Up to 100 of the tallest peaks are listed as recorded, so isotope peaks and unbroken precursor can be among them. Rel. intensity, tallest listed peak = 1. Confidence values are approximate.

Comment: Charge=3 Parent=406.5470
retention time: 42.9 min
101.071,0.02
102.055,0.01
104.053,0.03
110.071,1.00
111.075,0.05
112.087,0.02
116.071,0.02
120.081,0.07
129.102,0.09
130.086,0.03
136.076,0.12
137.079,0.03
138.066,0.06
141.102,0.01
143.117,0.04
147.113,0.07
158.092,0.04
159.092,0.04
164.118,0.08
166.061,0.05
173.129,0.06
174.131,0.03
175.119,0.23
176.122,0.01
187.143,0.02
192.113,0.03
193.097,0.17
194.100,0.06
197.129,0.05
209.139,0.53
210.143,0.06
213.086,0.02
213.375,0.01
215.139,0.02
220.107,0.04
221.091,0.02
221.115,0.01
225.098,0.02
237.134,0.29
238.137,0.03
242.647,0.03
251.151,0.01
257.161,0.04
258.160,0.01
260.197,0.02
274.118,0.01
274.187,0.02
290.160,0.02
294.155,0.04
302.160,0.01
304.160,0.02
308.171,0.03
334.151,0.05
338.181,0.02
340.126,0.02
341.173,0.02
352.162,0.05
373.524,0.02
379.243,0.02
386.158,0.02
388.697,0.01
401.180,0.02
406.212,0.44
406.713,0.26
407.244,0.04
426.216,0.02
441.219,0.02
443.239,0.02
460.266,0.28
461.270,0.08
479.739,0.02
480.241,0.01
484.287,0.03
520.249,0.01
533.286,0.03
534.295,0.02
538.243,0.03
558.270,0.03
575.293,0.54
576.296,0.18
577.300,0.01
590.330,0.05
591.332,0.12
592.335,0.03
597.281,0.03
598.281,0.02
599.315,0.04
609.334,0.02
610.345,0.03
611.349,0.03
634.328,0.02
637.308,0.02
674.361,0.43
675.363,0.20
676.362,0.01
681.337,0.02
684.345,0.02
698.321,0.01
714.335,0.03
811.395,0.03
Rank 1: VHGLPDDSHIK
Estimated confidence: very high, 99%
Alternatives: none found
Mods: none
Theoretical neutral mass: 1216.6200 Da
Mass error: -0.7 ppm
Explained intensity: 34%
Bonds covered: 9 of 10
Species: Mus musculus
Measured neutral mass: 1216.619 Da
Residues whose order the peaks leave open: S8-H9
Fragment assignments: 147.113 (y1); 260.197 (y2); 484.287 (y4); 242.647 (y4 2+); 599.315 (y5); 714.335 (y6); 811.395 (y7); 373.524 (y10 3+); 237.134 (b2); 294.155 (b3); 129.102 (y1-H2O); 130.086 (y1-NH3); 379.243 (y3-H2O); 209.139 (a2); 308.171 (internal-HGL); 338.181 (internal-SHI); 340.126 (internal-DSH); 110.071 (immonium H); 111.075 (immonium H iso1); 210.143 (a2 iso1); 238.137 (b2 iso1)

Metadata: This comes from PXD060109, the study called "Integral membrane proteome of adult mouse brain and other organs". Species sampled: Mus musculus. Proteolytic enzyme: trypsin.